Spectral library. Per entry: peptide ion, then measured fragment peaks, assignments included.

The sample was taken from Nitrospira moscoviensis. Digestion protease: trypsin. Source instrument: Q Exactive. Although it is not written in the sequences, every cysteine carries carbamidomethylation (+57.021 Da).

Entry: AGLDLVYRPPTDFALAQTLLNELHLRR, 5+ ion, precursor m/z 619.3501
(215.140,12) (int(TL)), (221.104,15), (229.119,72) (int(LD)), (242.150,21) (b3)
(244.093,12) (int(NE)), (286.140,24) (int(GLD)), (310.214,11), (320.173,11) (int(YR))
(342.202,13) (int(LDL)), (347.729,12) (y5++), (357.178,53) (b4), (411.182,14)
(419.242,11) (int(VYR)), (425.243,11), (442.268,22) (a5), (449.273,21)
(469.272,30) (y7++), (470.261,26) (b5), (517.302,11) (y8-NH3++), (520.772,11)
(525.814,65) (y8++), (527.356,10), (541.338,10) (a6), (567.297,11)
(569.333,16) (b6), (582.357,52) (y9++), (629.293,14) (int(PPTDFA)), (632.879,100) (y10++)
(679.392,14), (679.893,17), (687.405,17), (687.901,22) (y11-H2O++)
(688.400,49) (y11-NH3++), (696.909,73) (y11++), (714.908,18), (715.411,19)
(723.417,23) (y12-H2O++), (723.923,31) (y12-NH3++), (724.411,12), (730.352,40)
(732.430,85) (y12++), (758.895,17) (b14++), (759.395,18) (b14++ iso1), (780.460,13) (y13-NH3++)
(788.968,33) (y13++), (824.489,14) (y14++), (829.422,37), (842.461,15)
(869.486,11), (875.162,12) (y22+++), (877.409,17), (888.499,32) (b8)
(897.544,49), (920.492,19), (942.506,13), (948.461,38)
(976.494,11), (1047.532,29), (1057.530,14), (1061.554,11)
(1160.612,12), (1298.676,15) (b12), (1300.688,12), (1516.777,12) (b14)
How sure: 0.99